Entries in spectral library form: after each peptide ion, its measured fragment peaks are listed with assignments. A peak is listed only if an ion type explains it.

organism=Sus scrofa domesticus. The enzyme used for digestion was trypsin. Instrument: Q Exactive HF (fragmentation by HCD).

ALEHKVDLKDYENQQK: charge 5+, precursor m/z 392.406
136.076 [71.7] immonium Y; 147.113 [21.2] y1; 157.134 [100.0] a2; 185.129 [27.1] b2; 257.161 [18.2] y2-H2O; 258.145 [55.2] y2-NH3
275.172 [10.2] y2; 377.193 [7.3] internal EHK-H2O; 380.195 [10.8] internal LEH; 385.220 [13.0] y3-H2O; 386.208 [29.3] y3-NH3; 395.203 [7.1] internal EHK
397.217 [14.5] b7++; 403.232 [7.1] y3; 423.234 [7.4] a4; 451.230 [10.8] b4; 480.260 [12.5] internal HKVD; 481.254 [6.7] b12+++
494.273 [6.9] internal EHKV; 517.272 [14.1] y4; 566.308 [13.8] b10-H2O++; 575.315 [12.0] b10++; 579.325 [9.6] b5; 656.848 [9.7] b11++
721.366 [8.1] b12++; 793.421 [10.7] b7; 906.509 [9.9] b8
Confidence in the match: 99%

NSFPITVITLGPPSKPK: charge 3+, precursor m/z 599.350
127.087 [10.9] internal GP-CO; 129.103 [19.8] y1-H2O; 147.113 [6.1] y1; 155.082 [14.1] internal GP; 173.129 [8.5] internal TV-CO; 174.088 [38.1] a2
183.149 [43.5] internal PI-CO; 184.072 [9.3] b2-H2O; 185.056 [4.3] b2-NH3; 187.144 [10.2] internal IT-CO; 197.129 [10.0] internal IT-H2O; 201.124 [11.4] internal TV
202.083 [36.1] b2; 211.144 [27.0] internal PI; 215.139 [17.5] internal IT; 216.135 [4.6] internal SK; 217.134 [6.1] internal FP-CO; 226.155 [10.1] y2-H2O
244.166 [31.3] y2; 245.129 [5.8] internal FP; 252.134 [7.8] internal GPP; 254.150 [4.5] internal TLG-H2O; 268.165 [5.3] internal LGP; 272.160 [4.6] internal TLG
282.145 [6.7] internal PPS; 294.181 [35.8] internal PIT-H2O; 296.197 [8.6] internal ITV-H2O; 312.192 [39.3] internal PIT; 313.188 [28.6] internal PSK; 314.207 [7.0] internal ITV
318.199 [4.7] y6-H2O++; 321.156 [4.5] a3; 327.203 [23.6] y6++; 331.140 [29.2] b3-H2O; 332.126 [11.2] b3-NH3; 339.167 [16.7] internal GPPS
349.151 [41.3] b3; 355.713 [5.6] y7++; 372.260 [8.4] y3; 410.240 [58.8] internal PPSK; 411.259 [35.6] internal PITV; 415.256 [4.3] internal TVIT
524.345 [12.6] internal PITVI; 556.346 [32.8] y5; 619.381 [9.9] y12++; 625.392 [8.7] internal PITVIT; 635.386 [6.4] y6-H2O; 642.325 [5.7] b6-H2O
653.399 [89.9] y6; 692.404 [4.3] y7-H2O; 710.419 [100.0] y7; 724.455 [18.2] y14++; 741.396 [6.9] b7-H2O; 797.980 [4.3] y15++
798.485 [6.3] y15++ isotope; 823.504 [39.6] y8; 924.552 [60.5] y9; 1037.635 [48.7] y10; 1136.699 [14.2] y11; 1237.751 [32.6] y12
1350.828 [5.6] y13
Confidence in the match: 99%

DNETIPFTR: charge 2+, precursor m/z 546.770
84.045 [8.9] immonium E-H2O; 86.097 [100.0] immonium L/I; 88.040 [16.0] a1; 102.056 [6.9] immonium E; 120.081 [7.8] immonium F; 175.119 [12.2] y1
187.144 [26.4] internal TI-CO; 197.129 [4.9] internal TI-H2O; 202.083 [7.1] a2; 212.068 [6.1] b2-H2O; 213.051 [12.3] b2-NH3; 215.139 [11.1] internal TI
217.134 [2.3] internal PF-CO; 230.078 [23.7] b2; 244.094 [2.5] internal NE; 245.129 [3.7] internal PF; 259.140 [4.6] y2-NH3; 260.648 [4.8] y4++
276.167 [2.6] y2; 342.094 [4.9] b3-NH3; 346.176 [2.1] internal PFT; 359.121 [7.7] b3; 423.236 [2.7] y3; 442.156 [10.2] b4-H2O
443.144 [4.9] b4-NH3; 460.168 [2.5] b4; 520.289 [76.6] y4; 633.373 [12.8] y5; 734.420 [16.1] y6; 863.464 [8.5] y7
Confidence in the match: 99%

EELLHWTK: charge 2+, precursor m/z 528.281
74.061 [2.6] immonium T; 84.045 [19.7] immonium E-H2O; 84.081 [27.3] immonium K-NH3; 86.097 [100.0] immonium L/I; 102.056 [19.2] a1; 110.072 [43.8] immonium H
129.103 [31.7] y1-H2O; 130.087 [23.1] y1-NH3; 147.113 [24.6] y1; 159.092 [8.2] immonium W; 215.139 [3.2] internal EL-CO; 223.156 [2.1] internal LH-CO
230.151 [2.9] y2-H2O; 231.098 [26.9] a2; 241.082 [14.3] b2-H2O; 243.134 [2.1] internal EL; 248.161 [15.1] y2; 251.151 [10.0] internal LH
259.093 [25.0] b2; 260.140 [1.9] internal WT-CO; 286.154 [5.8] y4++; 288.134 [2.5] internal WT; 296.151 [8.6] internal HW-CO; 324.146 [22.5] internal HW
342.696 [5.9] y5++; 354.166 [7.0] b3-H2O; 364.236 [10.3] internal LLH; 372.178 [5.2] b3; 399.240 [6.0] y6++; 425.193 [2.3] internal HWT
434.241 [27.2] y3; 437.230 [7.8] internal LHW; 454.753 [3.1] y7-H2O++; 519.275 [14.0] precursor-H2O++; 550.311 [2.4] internal LLHW; 553.291 [6.3] y4-H2O
571.300 [24.8] y4; 604.310 [7.4] b5-H2O; 684.385 [12.4] y5; 797.469 [9.2] y6; 808.402 [2.9] b6
Confidence in the match: 99%